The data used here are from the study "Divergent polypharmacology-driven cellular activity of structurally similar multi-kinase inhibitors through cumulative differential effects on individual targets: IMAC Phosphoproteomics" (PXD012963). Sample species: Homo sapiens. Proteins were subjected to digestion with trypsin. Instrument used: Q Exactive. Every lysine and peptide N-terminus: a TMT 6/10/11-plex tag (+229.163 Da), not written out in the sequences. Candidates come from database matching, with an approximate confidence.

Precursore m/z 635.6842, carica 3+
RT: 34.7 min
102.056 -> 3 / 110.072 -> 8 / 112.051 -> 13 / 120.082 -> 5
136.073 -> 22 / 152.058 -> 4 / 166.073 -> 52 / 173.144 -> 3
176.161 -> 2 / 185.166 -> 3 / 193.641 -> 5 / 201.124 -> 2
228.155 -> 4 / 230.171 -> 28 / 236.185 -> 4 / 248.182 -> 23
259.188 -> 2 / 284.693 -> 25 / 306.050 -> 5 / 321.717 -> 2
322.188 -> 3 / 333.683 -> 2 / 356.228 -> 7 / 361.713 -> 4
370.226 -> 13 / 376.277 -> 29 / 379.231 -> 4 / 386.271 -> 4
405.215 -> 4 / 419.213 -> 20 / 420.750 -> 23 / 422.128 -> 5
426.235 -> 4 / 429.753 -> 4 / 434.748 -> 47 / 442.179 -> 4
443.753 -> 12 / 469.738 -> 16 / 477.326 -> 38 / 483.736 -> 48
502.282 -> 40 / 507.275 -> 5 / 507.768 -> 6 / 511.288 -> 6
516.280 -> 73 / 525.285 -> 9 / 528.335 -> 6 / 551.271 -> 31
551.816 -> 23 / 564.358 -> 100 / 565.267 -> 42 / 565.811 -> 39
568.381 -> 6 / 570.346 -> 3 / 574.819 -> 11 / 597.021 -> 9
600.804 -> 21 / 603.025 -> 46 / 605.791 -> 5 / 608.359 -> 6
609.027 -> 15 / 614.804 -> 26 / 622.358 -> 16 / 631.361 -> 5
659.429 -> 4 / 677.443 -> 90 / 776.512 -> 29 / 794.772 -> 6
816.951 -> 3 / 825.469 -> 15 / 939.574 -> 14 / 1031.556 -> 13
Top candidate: RLS[Phospho]GNEYVLSTK (prob. 0.99)
Calculated monoisotopic mass: 1904.0174 Da
Explained intensity: 64%
Cleavages seen: 9 of 11
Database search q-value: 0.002
Protein: High affinity cAMP-specific and IBMX-insensitive 3',5'-cyclic phosphodiesterase 8A (PDE8A, O60658)
Organism: Homo sapiens
Labelled peaks:
Imm-E 102.056
Imm-Y 136.073
b1++ 193.641
internal LS 201.124
intact tag 230.171
b3-H3PO4++ 284.693
b3++ 333.683
b5-H3PO4++ 370.226
y1 376.277
b1 386.271
b5++ 419.213
b6-H3PO4++ 434.748
y2 477.326
b6++ 483.736
b7-H3PO4++ 516.280
y3 564.358
b7++ 565.267
b8-H3PO4++ 565.811
b3-H3PO4 568.381
p-H3PO4+++ 603.025
b8-H2O++ 605.791
b8++ 614.804
b9-H3PO4++ 622.358
y4-H2O 659.429
y4 677.443
y5 776.512
y6 939.574
b7-H3PO4 1031.556